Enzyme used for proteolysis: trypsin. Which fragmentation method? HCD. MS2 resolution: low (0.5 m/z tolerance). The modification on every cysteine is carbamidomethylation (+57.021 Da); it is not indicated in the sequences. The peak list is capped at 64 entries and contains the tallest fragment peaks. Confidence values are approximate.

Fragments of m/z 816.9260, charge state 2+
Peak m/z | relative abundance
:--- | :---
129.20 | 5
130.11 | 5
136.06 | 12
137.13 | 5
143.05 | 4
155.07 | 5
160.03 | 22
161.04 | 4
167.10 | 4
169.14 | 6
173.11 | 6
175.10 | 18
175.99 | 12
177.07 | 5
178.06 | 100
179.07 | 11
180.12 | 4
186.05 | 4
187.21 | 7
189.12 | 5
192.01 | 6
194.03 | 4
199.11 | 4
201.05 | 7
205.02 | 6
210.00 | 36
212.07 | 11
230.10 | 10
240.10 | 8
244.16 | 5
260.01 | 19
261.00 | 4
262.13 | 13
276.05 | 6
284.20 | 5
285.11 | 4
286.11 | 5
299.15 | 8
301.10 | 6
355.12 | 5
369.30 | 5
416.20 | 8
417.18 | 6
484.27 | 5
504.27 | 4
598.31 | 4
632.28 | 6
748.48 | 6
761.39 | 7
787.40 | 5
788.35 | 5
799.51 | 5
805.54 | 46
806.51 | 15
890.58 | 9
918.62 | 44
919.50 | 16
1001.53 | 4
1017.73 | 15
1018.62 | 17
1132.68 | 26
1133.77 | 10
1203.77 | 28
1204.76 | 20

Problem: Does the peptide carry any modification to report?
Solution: No modification to report.

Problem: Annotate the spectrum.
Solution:
175.10: y1 +R
748.48: y6
805.54: y7 +G
918.62: y8 +I
1017.73: y9 +V
1132.68: y10 +D
1203.77: y11 +A
284.20: b3-H2O
484.27: b5-NH3
598.31: b6-H2O
806.51: y7 iso1
919.50: y8 iso1
1133.77: y10 iso1
1204.76: y11 iso1

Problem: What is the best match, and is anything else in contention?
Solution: ISTQADVIGTETLER (prob. 0.99)

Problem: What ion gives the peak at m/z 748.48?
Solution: m/z 748.48 is due to y6, that is, the last 6 residues (TETLER), charge 1+.

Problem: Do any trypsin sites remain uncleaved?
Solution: It has none.

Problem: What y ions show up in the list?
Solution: y1, y6, y7, y8, y9, y10 and y11.